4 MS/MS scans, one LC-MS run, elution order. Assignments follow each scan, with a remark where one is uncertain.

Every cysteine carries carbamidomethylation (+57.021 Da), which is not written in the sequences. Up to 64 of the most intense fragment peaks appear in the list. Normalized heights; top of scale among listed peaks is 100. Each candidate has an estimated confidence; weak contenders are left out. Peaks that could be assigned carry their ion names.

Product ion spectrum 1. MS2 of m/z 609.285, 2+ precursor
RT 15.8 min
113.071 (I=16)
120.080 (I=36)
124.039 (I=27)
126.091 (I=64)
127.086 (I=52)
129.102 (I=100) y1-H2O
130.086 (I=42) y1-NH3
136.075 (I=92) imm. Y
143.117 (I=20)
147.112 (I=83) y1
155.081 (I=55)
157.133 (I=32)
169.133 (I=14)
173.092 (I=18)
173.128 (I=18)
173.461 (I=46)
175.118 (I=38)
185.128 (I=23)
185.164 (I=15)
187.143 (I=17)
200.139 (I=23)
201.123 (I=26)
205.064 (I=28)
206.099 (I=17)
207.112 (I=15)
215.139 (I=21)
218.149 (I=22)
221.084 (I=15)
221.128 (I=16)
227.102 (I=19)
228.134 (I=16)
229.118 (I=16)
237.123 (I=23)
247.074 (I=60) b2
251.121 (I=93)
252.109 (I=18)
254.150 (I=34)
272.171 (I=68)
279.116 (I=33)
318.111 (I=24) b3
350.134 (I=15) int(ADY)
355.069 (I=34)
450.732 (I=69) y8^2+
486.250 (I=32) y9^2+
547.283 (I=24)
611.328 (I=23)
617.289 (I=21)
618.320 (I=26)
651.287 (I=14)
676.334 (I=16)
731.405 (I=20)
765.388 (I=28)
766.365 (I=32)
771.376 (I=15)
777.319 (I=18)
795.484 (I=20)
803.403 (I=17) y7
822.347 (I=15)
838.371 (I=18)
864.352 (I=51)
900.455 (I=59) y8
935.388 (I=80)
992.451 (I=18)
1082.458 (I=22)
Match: MDAPGHADYIK - more likely than not

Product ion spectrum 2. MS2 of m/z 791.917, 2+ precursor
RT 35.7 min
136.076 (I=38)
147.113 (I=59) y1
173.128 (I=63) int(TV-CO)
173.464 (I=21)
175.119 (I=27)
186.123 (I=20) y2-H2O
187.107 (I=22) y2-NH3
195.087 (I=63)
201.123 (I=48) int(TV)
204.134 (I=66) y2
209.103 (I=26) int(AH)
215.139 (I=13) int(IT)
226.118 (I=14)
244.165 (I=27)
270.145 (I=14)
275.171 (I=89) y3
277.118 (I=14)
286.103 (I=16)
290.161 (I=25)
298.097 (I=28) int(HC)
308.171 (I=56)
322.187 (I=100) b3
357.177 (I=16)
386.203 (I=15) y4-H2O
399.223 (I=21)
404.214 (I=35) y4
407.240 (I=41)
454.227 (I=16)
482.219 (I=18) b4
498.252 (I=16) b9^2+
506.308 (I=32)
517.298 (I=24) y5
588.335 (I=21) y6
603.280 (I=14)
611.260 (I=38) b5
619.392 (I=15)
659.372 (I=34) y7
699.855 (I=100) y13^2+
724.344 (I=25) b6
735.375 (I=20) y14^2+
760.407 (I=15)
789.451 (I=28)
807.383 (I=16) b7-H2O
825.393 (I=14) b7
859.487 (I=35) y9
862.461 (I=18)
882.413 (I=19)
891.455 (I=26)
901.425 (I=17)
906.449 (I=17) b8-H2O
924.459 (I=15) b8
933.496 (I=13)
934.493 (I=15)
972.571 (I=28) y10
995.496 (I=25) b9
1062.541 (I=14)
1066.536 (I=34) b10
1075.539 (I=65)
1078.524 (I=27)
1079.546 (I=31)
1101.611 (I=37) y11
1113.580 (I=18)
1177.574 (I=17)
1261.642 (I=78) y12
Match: IAHCEITVAALEAGK - almost certain
Molecular formula: C68H115N19O22S
Monoisotopic mass: 1581.8185 Da
Bond coverage: 14 of 14
Order taken from the database: none

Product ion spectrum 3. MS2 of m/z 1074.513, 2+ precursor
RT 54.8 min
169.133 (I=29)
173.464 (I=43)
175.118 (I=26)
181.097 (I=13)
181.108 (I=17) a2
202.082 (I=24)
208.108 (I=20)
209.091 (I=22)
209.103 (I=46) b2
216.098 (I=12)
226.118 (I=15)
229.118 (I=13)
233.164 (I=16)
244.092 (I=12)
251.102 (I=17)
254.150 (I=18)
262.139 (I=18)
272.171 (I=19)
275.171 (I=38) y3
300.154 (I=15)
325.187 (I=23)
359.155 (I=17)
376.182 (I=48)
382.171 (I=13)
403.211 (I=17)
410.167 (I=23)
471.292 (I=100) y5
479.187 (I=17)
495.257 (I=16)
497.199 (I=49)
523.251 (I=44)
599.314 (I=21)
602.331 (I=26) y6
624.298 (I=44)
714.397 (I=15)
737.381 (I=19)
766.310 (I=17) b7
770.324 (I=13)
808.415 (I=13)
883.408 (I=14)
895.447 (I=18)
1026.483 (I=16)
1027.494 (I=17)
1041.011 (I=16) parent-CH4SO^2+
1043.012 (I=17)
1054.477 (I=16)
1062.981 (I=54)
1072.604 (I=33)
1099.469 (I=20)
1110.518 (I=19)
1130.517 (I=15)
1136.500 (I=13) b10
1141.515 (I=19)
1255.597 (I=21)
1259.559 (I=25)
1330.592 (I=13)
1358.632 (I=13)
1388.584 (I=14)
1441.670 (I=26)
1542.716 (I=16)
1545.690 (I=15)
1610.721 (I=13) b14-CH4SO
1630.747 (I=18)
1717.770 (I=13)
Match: HADNNVDIQEFM(+15.99)IMPVGAK at M+3 - more likely than not

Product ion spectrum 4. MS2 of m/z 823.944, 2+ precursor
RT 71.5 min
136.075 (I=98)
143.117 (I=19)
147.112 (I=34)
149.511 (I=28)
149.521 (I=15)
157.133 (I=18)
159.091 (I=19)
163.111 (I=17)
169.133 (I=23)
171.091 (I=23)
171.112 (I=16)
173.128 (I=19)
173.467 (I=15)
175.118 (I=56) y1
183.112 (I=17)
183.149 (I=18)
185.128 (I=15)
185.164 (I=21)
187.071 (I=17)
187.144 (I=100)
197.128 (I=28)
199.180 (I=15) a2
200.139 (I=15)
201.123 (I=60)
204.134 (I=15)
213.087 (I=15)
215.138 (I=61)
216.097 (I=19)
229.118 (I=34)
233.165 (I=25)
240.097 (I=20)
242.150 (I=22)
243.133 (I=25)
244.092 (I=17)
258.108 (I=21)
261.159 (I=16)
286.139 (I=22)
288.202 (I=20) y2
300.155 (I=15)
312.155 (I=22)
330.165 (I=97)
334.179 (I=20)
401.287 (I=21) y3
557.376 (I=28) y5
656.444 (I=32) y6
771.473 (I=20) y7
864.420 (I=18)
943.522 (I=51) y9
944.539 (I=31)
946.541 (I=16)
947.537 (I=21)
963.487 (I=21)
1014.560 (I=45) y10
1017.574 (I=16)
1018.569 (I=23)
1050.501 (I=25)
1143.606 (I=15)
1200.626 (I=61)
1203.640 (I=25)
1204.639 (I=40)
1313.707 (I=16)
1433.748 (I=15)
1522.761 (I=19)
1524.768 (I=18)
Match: LLDSAMAGDN(+0.98)VGVLLR at M+2 - less likely

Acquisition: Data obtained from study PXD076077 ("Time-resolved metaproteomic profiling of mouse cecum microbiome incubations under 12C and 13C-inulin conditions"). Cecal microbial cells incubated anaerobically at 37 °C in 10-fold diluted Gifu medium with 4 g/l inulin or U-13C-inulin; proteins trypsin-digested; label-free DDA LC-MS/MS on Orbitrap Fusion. The digestion used trypsin. Spectra were recorded on Orbitrap Fusion using HCD fragmentation.